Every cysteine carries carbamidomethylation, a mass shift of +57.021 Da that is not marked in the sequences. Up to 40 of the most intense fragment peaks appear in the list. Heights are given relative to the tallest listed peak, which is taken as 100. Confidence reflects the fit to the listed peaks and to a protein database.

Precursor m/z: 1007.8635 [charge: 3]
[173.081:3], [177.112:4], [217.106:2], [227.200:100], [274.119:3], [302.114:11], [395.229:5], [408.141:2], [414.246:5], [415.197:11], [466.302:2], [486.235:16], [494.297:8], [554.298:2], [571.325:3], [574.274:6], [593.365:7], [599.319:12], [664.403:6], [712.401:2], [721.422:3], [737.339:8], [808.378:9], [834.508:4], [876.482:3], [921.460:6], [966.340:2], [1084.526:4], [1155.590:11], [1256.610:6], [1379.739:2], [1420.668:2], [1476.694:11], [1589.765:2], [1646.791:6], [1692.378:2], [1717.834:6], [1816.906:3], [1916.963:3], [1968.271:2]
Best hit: DWLALIPPTVVVAGLGYTAYLAYCPAAR
ID confidence: 90%
PTMs: only the fixed ones
Formula: C143H217N33O37S
Share of listed intensity explained: 49%
Backbone bonds with an ion: 17 of 27
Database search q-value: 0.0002
Organism: Drosophila melanogaster
Neutral mass: 3020.569 Da
Residues the ladder does not order: D1-W2, P7-V11, G16-Y17, T18-A19, P25-R28
Peak labels:
a2 274.12
b2 302.11
internal PPTV 395.23
y4 414.25
b3 415.20
b4 486.24
internal PPTVV 494.30
a5 571.33
y5 574.27
internal PPTVVV 593.37
b5 599.32
b6 712.40
y6 737.34
y7 808.38
y8 921.46
y9 1084.53
y11 1256.61
y13 1476.69
y14 1589.77
y15 1646.79
y16 1717.83
y17 1816.91

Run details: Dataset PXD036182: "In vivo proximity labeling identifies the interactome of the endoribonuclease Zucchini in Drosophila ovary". Species sampled: Drosophila melanogaster. Proteolytic enzyme: trypsin. Spectra from Orbitrap Eclipse, fragmentation method HCD.